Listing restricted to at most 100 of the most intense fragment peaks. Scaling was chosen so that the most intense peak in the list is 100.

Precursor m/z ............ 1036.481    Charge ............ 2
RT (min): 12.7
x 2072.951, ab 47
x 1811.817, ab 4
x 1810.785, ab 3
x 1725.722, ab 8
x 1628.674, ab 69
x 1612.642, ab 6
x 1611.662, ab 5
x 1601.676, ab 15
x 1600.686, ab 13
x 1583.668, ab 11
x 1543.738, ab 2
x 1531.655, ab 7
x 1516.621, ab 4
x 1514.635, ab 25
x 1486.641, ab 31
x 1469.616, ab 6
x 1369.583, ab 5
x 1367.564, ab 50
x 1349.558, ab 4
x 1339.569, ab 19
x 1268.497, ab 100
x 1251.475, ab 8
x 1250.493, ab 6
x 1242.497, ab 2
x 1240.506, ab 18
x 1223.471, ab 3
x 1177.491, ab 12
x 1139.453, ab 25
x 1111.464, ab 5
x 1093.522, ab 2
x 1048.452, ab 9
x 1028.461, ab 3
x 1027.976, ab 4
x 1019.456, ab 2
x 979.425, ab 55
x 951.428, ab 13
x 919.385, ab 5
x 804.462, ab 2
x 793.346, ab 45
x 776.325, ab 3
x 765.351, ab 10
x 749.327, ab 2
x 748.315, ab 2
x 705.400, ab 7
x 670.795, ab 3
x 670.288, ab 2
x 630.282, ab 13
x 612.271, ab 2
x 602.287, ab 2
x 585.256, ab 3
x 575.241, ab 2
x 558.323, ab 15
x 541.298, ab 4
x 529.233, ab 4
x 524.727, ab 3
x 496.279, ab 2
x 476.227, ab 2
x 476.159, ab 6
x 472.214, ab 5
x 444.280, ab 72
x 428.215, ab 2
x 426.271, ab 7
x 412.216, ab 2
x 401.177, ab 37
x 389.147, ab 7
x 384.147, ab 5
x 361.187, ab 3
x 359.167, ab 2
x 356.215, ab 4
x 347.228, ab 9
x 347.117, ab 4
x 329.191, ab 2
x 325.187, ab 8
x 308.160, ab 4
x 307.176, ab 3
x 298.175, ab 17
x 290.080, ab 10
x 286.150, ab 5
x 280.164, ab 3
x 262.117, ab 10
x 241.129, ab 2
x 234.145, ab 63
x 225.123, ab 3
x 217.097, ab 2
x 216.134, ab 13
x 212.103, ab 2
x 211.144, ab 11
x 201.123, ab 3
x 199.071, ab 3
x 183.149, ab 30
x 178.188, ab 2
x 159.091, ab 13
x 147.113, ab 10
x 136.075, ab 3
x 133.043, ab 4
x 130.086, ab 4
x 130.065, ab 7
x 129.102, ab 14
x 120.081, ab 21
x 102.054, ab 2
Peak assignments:
- 147.113: y1
- 234.145: y2
- 347.228: y3
- 444.280: y4
- 558.323: y5
- 804.462: y7
- 1093.522: y9
- 286.150: b2
- 401.177: b3
- 472.214: b4
- 529.233: b5
- 630.282: b6
- 793.346: b7
- 979.425: b8
- 1139.453: b9
- 1268.497: b10
- 1367.564: b11
- 1514.635: b12
- 1628.674: b13
- 1725.722: b14
- 129.102: y1-H2O
- 130.086: y1-NH3
- 216.134: y2-H2O
- 426.271: y4-H2O
- 541.298: y5-NH3
- 384.147: b3-NH3
- 612.271: b6-H2O
- 776.325: b7-NH3
- 1250.493: b10-H2O
- 1251.475: b10-NH3
- 1349.558: b11-H2O
- 1611.662: b13-NH3
- 602.287: a6
- 765.351: a7
- 951.428: a8
- 1111.464: a9
- 1240.506: a10
- 1339.569: a11
- 1486.641: a12
- 1600.686: a13
- 183.149: internal PI-CO
- 201.123: internal IS
- 211.144: internal PI
- 212.103: internal NP
- 262.117: internal FN
- 280.164: internal PIS-H2O
- 290.080: internal C[Carbamidomethyl]E
- 298.175: internal PIS
- 325.187: internal NPI
- 347.117: internal WC[Carbamidomethyl]
- 361.187: internal VFN
- 389.147: internal C[Carbamidomethyl]EV
- 412.216: internal NPIS
- 476.159: internal WC[Carbamidomethyl]E
- 102.054: immonium E
- 120.081: immonium F
- 133.043: immonium C(cam)
- 136.075: immonium Y
- 159.091: immonium W
- 1601.676: a13 M+1
Rank 1: REDAGTYWC[Carbamidomethyl]EVFNPISK (0.99)
Modified residues: carbamidomethylation on C9
Monoisotopic mass: 2070.9469 Da
Matched intensity: 83%
Backbone bonds with an ion: 15 of 16
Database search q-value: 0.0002
Order not shown by the fragments: R1-E2

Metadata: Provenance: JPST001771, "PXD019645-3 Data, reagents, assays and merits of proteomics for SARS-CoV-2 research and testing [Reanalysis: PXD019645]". Conditions of this sample: material: cells. Digestion of the proteins employed trypsin. Instrument for these spectra: Orbitrap Fusion Lumos.